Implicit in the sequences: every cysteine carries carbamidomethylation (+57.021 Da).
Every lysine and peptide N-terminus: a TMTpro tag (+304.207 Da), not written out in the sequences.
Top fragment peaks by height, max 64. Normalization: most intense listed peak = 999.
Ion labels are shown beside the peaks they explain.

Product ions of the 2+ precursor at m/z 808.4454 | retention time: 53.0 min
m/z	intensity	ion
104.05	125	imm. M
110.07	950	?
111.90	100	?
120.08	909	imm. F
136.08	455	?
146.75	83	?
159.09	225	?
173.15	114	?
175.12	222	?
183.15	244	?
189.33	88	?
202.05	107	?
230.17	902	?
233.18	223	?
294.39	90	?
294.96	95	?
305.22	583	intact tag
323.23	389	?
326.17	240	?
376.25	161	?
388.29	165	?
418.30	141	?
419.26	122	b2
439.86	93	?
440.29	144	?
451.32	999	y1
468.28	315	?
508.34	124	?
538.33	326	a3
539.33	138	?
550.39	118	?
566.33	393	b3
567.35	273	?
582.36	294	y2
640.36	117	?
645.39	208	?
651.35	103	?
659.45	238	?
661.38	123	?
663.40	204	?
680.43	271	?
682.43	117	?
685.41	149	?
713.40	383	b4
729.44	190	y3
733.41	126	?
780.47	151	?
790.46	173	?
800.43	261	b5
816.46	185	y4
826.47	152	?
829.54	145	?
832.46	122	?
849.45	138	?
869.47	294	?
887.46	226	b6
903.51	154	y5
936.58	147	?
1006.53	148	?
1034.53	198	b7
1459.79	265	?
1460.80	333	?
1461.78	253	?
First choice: GGFFSSFMK
Certainty: 0.99
Modifications: only the fixed ones; Formula: C64[13C]14H116N12[15N]4O18S; Cleavages seen: 7 of 8

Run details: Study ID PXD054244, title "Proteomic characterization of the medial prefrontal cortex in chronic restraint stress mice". The sample material stems from Mus musculus. Sample conditions: material: medial prefrontal cortex. The proteins were cleaved with trypsin. Acquired on Orbitrap Fusion Lumos.